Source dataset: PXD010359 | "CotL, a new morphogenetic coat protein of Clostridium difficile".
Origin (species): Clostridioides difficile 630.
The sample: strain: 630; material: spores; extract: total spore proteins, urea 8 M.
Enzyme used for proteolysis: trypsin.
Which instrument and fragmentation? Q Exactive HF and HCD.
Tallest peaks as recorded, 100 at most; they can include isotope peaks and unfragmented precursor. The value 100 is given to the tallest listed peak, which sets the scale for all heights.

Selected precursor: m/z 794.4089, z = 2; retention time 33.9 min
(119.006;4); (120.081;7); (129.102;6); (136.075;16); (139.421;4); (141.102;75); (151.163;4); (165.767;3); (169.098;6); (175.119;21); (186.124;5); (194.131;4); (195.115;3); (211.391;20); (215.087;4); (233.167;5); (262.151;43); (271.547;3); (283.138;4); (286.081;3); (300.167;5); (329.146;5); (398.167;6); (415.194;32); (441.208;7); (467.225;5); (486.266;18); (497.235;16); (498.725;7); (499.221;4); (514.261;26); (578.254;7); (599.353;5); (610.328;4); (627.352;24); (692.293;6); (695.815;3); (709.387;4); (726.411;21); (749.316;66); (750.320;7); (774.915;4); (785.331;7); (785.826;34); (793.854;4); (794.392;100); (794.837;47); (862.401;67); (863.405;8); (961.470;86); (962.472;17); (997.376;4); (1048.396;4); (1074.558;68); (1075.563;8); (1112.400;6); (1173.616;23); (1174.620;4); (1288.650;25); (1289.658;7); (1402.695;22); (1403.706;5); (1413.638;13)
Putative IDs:
#1 (+57.02)-KNDVIVLGNSNDSR - 0.45
#2 (+57.02)-KNDVLVLGNSNDSR - 0.45
Mass alone cannot separate the I and L versions.
Identified fragments (top candidate):
175.12 y1
186.12 b1
262.15 y2
283.14 b2-NH3
300.17 b2
329.15 int. NDV
398.17 b3-NH3
415.19 b3
486.27 a4
497.24 b4-NH3
514.26 b4
578.25 y5
599.35 a5
627.35 b5
692.29 y6
709.39 b6-NH3
726.41 b6
749.32 y7
750.32 y7 13C
862.40 y8
863.41 y8 13C
961.47 y9
962.47 y9 13C
1074.56 y10
1075.56 y10 13C
1173.62 y11
1174.62 y11 13C
1288.65 y12
1289.66 y12 13C
1402.70 y13
1403.71 y13 13C